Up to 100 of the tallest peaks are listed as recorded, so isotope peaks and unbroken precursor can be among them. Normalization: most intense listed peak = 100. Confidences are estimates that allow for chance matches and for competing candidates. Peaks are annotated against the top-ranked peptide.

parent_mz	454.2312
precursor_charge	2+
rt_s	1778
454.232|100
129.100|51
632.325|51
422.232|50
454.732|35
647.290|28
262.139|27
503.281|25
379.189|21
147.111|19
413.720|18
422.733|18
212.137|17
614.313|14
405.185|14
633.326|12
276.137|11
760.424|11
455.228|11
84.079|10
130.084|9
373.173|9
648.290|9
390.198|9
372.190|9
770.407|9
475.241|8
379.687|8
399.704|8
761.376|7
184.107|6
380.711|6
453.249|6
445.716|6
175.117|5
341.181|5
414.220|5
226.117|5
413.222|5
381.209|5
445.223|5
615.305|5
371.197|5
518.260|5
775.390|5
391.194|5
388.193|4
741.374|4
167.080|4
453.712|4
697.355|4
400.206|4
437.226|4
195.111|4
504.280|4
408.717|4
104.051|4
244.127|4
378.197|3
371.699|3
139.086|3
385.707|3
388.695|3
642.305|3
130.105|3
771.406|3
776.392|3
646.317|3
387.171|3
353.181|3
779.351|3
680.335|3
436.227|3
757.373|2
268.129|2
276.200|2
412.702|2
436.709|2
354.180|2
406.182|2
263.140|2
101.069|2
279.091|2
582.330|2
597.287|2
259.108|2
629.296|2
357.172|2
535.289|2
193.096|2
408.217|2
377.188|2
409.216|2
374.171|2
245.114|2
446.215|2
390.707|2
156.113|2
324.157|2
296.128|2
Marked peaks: 147.11 = y1 +K, 262.14 = y2 +D, 390.20 = y3 +Q, 503.28 = y4 +L, 632.33 = y5 +E, 760.42 = y6 +K, 380.71 = y6^2, 276.14 = b2 +M(+15.99)K, 405.19 = b3 +E, 518.26 = b4 +L, 646.32 = b5 +Q, 129.10 = y1-H2O, 130.08 = y1-NH3, 244.13 = y2-H2O, 245.11 = y2-NH3, 372.19 = y3-H2O, 373.17 = y3-NH3, 614.31 = y5-H2O, 615.31 = y5-NH3, 212.14 = b2-CH4SO, 259.11 = b2-NH3, 341.18 = b3-CH4SO, 387.17 = b3-H2O, 629.30 = b5-NH3, 377.19 = a3, 422.23 = parent-CH4SO^2, 445.22 = parent-H2O^2, 445.72 = parent-NH3^2, 454.23 = parent^2, 84.08 = imm. K-NH3, 101.07 = imm. Q, 104.05 = imm. M, 130.11 = y1-H2O iso1, 263.14 = y2 iso1, 422.73 = parent-CH4SO^2 iso1, 446.22 = parent-NH3^2 iso1, 454.73 = parent^2 iso1, 504.28 = y4 iso1, 633.33 = y5 iso1
Proposed sequence: M(+15.99)KELQDK (very high)
Modifications: oxidation on M1
Calculated mass: 906.4481 Da
Error: -0.2 ppm
Explained intensity: 66%
Backbone bonds with an ion: 6 of 6
Observed mass: 906.448 Da
Order not fixed by the main ion series: none

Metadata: Recorded for this sample: organism: Saccharomyces cerevisiae. Proteolytic enzyme: trypsin. The fragments were produced by HCD.